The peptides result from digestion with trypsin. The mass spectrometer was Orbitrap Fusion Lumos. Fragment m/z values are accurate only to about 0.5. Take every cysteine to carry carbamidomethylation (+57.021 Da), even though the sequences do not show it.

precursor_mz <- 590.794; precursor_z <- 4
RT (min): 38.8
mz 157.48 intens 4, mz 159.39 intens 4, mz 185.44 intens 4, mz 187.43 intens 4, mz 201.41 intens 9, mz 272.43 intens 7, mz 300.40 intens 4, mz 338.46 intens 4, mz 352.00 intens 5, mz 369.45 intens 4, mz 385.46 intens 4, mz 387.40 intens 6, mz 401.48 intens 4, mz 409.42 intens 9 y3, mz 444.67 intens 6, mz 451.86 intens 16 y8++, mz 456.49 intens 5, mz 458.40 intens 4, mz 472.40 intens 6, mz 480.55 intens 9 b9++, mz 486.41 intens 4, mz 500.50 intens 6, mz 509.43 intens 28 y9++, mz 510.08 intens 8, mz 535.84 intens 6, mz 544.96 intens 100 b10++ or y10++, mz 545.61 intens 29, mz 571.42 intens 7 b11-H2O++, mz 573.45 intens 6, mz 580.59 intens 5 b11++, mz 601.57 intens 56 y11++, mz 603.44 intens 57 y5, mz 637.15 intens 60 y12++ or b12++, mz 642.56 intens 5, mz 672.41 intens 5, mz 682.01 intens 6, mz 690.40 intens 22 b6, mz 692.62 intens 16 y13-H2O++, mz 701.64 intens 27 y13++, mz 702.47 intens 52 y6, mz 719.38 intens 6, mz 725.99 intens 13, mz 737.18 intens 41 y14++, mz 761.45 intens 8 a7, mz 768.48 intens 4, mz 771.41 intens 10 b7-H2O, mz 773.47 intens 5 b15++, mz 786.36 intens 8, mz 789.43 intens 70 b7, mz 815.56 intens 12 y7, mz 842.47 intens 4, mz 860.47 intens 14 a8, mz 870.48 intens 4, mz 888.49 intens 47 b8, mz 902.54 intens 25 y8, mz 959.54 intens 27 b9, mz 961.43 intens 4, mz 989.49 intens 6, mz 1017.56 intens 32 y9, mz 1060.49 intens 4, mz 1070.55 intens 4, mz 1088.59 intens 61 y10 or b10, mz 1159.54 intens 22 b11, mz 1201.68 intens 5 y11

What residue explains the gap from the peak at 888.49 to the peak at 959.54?
Difference 71.05, in line with alanine (A) (residue mass 71.04).

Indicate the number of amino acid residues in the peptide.
A total of 22 residues.

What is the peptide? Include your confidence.
DAMDKEVVAEAIADSLVGHAYR (99%)

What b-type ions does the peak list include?
b6, b7, b8, b9, b11 and b15.

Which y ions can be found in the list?
y3, y5, y6, y7, y8, y9, y11, y13 and y14.